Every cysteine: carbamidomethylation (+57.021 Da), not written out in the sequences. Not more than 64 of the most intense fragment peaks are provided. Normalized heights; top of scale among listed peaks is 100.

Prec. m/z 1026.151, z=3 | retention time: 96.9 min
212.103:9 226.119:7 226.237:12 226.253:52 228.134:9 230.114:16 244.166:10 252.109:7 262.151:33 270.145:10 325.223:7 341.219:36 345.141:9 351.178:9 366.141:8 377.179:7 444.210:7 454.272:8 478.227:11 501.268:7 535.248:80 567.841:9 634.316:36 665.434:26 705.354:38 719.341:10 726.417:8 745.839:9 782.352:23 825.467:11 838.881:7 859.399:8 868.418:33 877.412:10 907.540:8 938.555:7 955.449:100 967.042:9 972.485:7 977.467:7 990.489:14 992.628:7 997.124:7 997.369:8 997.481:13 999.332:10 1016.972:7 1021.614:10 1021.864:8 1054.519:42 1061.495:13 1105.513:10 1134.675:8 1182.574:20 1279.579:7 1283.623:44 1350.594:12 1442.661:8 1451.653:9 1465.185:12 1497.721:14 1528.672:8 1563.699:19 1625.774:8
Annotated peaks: int(TQ-H2O) 212.10, int(QV) 228.13, int(TQ) 230.11, y2 262.15, b3-H2O 270.15, int(TGAD) 345.14, y3 377.18, int(DVTQ) 444.21, y4 478.23, b5 501.27, y5 535.25, y6 634.32, y7 705.35, b7 719.34, b9-H2O 859.40, y8 868.42, b9 877.41, y9 955.45, b10-H2O 972.49, b10 990.49, y10 1054.52, y11 1182.57, b12 1279.58, y12 1283.62, b13 1350.59, b14 1451.65, y14 1497.72, y16 1625.77
Sequence: ISSVNAM[Oxidation]SALCEATGADVTQVSYAVGTDSR
Match probability: 99%
Mods: oxidation on M7; Chemical formula: C125H206N36O50S2; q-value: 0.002; Neutral mass: 3075.431 Da; Order not shown by the fragments: I1-N5, A6-M7, S8-A9, C11-E12, G15-A16, D17-V18, S29-R30

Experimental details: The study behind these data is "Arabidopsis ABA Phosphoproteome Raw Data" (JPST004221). Sample source (organism): Arabidopsis thaliana. Phosphopeptides enriched by HAMMOC (hydroxy acid-modified metal oxide chromatography); label-free quantification by data-dependent acquisition on a Q Exactive. The proteins were cleaved with trypsin. Mass spectrometer: Q Exactive. Fragmentation method: HCD.